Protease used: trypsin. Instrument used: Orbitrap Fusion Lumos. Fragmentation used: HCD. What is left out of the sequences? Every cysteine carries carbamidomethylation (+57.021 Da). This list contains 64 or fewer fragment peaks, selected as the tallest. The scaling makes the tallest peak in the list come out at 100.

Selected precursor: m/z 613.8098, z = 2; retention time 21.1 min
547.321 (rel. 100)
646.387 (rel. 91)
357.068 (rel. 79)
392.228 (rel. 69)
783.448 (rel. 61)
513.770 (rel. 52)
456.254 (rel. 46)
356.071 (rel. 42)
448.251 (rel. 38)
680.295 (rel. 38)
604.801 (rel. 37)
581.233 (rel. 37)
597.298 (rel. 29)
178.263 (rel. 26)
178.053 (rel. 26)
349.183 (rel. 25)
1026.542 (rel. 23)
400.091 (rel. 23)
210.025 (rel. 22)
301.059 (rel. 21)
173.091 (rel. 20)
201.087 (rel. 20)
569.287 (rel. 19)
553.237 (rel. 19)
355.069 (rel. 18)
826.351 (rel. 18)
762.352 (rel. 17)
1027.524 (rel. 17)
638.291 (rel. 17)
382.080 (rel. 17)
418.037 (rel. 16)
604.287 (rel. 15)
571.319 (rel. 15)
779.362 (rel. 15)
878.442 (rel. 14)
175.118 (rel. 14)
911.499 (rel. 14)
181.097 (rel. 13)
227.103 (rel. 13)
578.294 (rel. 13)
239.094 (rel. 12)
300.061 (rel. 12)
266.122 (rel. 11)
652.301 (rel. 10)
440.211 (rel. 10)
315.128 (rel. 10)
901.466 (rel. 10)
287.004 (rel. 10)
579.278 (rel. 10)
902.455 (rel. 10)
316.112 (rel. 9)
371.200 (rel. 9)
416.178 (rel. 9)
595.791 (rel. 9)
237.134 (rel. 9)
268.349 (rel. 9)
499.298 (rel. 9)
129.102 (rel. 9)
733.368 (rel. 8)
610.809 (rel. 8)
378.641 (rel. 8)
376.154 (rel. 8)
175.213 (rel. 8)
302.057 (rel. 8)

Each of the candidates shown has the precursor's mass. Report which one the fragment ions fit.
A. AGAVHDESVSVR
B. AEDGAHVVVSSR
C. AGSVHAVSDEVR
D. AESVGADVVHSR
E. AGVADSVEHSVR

B, that is, AEDGAHVVVSSR.

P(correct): 0.99
Labelled peaks:
173.091 a2+
175.118 y1+
201.087 b2+
237.134 internal HV
316.112 b3+
349.183 y3+
392.228 y7++
448.251 y4+
456.254 y9++
513.770 y10++
547.321 y5+
553.237 a6+
569.287 y11-H2O++
578.294 y11++
581.233 b6+
604.801 precursor-H2O++
646.387 y6+
652.301 a7+
680.295 b7+
779.362 b8+
783.448 y7+
878.442 b9+
911.499 y9+
1026.542 y10+